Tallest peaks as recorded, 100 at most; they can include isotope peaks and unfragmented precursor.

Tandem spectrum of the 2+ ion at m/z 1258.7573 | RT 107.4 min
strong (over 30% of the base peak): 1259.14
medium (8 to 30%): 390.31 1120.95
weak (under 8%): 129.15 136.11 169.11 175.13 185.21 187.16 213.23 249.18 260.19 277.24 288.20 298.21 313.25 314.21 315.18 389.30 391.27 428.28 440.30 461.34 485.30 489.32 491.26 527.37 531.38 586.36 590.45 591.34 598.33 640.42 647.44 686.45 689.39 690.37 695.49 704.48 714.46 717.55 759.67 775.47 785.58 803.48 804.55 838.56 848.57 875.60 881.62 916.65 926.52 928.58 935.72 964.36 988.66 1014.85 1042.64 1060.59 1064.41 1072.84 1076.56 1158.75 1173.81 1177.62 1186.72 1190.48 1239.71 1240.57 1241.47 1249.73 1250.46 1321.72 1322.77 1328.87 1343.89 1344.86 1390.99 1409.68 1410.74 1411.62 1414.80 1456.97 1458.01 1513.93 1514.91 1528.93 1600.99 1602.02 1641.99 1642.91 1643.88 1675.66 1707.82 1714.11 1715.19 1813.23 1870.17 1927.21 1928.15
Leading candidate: YILVTGGVISGIGKGIIASSVGTILK, probability 99%
PTMs: none
Theoretical neutral mass: 2515.4989 Da
Error: +0.5 ppm
Explained intensity: 44%
Bond coverage: 20 of 25
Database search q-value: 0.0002
Species: Homo sapiens
Labelled peaks: y1-H2O (129.15); a2 (249.18); y2 (260.19); b2 (277.24); b3 (390.31); b3 M+1 (391.27); a4 (461.34); b4 (489.32); y5 (531.38); b5 (590.45); b6 (647.44); b7-H2O (686.45); b7 (704.48); y7 (717.55); b8-H2O (785.58); b8 (803.48); y8 (804.55); y9 (875.60); b9 (916.65); y20 2+ (935.72); y21 2+ (964.36); y10 (988.66); y22 2+ (1014.85); b11-H2O (1042.64); b11 (1060.59); y23 2+ (1064.41); b23 2+ (1072.84); y24 2+ (1120.95); y12 (1158.75); b12 (1173.81); y25 2+ (1177.62); prec-H2O 2+ (1249.73); y14 (1343.89); y14 M+1 (1344.86); y15 (1456.97); y15 M+1 (1458.01); y16 (1513.93); y16 M+1 (1514.91); b16 (1528.93); y17 (1600.99); y17 M+1 (1602.02); b17 (1641.99); y18 (1714.11); y18 M+1 (1715.19); y19 (1813.23); y20 (1870.17); y21 (1927.21); y21 M+1 (1928.15)

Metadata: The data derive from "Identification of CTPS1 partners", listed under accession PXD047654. Organism of origin: Homo sapiens. The study asks which proteins associate with the CTP synthetase CTPS1. GFP-tagged CTPS1 or GFP alone was stably expressed in CTPS1-knockout HEK293T cells and pulled down with anti-GFP beads for interactor identification by LC-MS/MS, with four independent samples per bait. Experimental condition: strain: HEK293T; material: cells; extract: GFP-Trap immunoprecipitate, on-bead tryptic digest. The proteins were cleaved with trypsin. Note that the data were acquired on Orbitrap Fusion with HCD fragmentation. Fragments were measured at unit resolution, so match them within 0.5 m/z.